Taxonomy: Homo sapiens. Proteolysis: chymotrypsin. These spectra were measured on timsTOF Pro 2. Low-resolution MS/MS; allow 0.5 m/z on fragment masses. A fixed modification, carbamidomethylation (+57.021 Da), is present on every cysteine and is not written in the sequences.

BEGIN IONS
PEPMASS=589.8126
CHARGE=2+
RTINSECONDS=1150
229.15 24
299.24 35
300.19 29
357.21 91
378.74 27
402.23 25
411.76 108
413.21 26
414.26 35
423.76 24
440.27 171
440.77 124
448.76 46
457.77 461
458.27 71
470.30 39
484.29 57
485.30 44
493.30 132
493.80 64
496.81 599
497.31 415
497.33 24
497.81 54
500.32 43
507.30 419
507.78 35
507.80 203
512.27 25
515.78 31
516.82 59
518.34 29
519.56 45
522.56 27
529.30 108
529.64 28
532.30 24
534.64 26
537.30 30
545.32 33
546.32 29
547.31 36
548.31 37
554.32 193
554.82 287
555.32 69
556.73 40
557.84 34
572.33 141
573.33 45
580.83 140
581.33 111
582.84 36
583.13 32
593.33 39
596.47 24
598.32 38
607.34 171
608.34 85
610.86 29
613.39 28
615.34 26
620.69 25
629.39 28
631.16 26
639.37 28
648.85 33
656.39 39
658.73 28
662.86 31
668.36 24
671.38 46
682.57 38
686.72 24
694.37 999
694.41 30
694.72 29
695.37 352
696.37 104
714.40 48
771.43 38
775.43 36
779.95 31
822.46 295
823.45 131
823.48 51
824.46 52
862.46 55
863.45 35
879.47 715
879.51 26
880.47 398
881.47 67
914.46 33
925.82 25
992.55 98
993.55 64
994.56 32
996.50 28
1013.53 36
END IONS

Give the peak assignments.
y5: 607.34
y6 +S: 694.37
y7 +K: 822.46
y7^2: 411.76
y8 +G: 879.47
y8^2: 440.27
y9 +L: 992.55
y9^2: 496.81
b4: 357.21
b6 +KS: 572.33
b9 +ARD: 914.46
b9^2: 457.77
b10 +V: 1013.53
b10^2: 507.30
y8-NH3: 862.46
b10-NH3: 996.50
b6-H2O or y10^2: 554.32
prec-H2O^2: 580.83
b6 isotope: 573.33
y5 isotope: 608.34
y7 isotope: 823.45
y8-NH3 isotope: 863.45
y9 isotope: 993.55

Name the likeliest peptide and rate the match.
ADLGKSARDVF
How sure: almost certain

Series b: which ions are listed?
b4, b6, b9 and b10.